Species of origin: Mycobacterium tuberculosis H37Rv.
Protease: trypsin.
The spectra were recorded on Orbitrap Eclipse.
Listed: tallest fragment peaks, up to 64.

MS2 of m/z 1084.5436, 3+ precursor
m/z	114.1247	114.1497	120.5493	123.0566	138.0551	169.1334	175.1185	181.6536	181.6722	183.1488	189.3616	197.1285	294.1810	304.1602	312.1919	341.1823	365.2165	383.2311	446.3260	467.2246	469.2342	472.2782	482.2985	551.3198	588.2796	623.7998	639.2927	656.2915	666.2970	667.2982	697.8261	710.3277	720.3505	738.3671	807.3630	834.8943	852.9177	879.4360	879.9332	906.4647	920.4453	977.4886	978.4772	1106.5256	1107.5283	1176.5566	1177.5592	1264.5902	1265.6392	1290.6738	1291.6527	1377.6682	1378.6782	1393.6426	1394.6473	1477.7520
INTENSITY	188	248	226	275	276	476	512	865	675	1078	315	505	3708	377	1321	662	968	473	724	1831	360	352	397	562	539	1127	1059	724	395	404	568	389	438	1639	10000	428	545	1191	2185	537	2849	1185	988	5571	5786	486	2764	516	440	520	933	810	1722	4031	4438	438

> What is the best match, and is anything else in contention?
VPPVDETPAAESAEPITAVSLAWLPAGDYER
Match confidence: 98%

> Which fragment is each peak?
a2 169.1334; y1 175.1185; b2 197.1285; b3 294.1810; y2 304.1602; int. PIT 312.1919; int. TPAA 341.1823; int. PITA 383.2311; y3 467.2246; int. PITAV 482.2985; int. PPVDET 639.2927; b7-H2O 720.3505; b7 738.3671; y7 807.3630; b9 906.4647; y8 920.4453; b10 977.4886; b11 1106.5256; b11 M+1 1107.5283; y10 1177.5592; b13 1264.5902; y12 1377.6682; b14 1393.6426; b14 M+1 1394.6473

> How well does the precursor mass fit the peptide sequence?
Calculated m/z: 1084.5417; error: +1.7 ppm.